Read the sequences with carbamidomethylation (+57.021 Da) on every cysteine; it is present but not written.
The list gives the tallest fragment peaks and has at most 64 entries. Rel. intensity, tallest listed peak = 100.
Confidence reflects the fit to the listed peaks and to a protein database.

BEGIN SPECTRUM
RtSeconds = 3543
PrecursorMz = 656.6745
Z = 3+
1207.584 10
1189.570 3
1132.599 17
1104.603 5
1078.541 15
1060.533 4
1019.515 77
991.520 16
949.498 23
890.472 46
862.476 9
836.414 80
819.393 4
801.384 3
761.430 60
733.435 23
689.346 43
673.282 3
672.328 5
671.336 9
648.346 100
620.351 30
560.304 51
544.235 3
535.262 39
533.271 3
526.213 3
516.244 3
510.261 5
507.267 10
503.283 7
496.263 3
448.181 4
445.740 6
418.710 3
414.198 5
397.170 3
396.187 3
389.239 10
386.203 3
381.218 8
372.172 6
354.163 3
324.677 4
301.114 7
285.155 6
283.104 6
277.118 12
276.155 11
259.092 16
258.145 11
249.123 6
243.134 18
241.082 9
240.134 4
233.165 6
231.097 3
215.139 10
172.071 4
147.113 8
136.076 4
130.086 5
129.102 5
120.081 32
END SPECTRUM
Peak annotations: {"147.113": "y1", "276.155": "y2", "389.239": "y3", "503.283": "y4", "560.304": "y5", "689.346": "y6", "836.414": "y7", "418.710": "y7++", "949.498": "y8", "1078.541": "y9", "1207.584": "y10", "535.262": "b5", "648.346": "b6", "324.677": "b6++", "761.430": "b7", "381.218": "b7++", "890.472": "b8", "445.740": "b8++", "1019.515": "b9", "510.261": "b9++", "1132.599": "b10", "129.102": "y1-H2O", "130.086": "y1-NH3", "258.145": "y2-H2O", "671.336": "y6-H2O", "819.393": "y7-NH3", "1060.533": "y9-H2O", "1189.570": "y10-H2O", "507.267": "a5", "620.351": "a6", "733.435": "a7", "862.476": "a8", "991.520": "a9", "1104.603": "a10", "172.071": "int. GN", "215.139": "int. LE-CO", "231.097": "int. EE-CO", "241.082": "int. EE-H2O", "243.134": "int. LE", "249.123": "int. FE-CO", "259.092": "int. EE", "277.118": "int. FE", "283.104": "int. EGN-H2O", "285.155": "int. GNL", "301.114": "int. EGN", "414.198": "int. EGNL", "448.181": "int. FEGN", "120.081": "imm(F)", "136.076": "imm(Y)"}
Assignment: RAGSYLLEELFEGNLEK - 99%
Modified residues: none
Molecular formula: C88H138N22O29
Monoisotopic mass: 1967.0000 Da
Backbone bonds with an ion: 12 of 16
Species: Homo sapiens
Order not fixed by the main ion series: R1-Y5

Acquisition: organism=Homo sapiens. Enzyme: trypsin. Acquired with HCD fragmentation.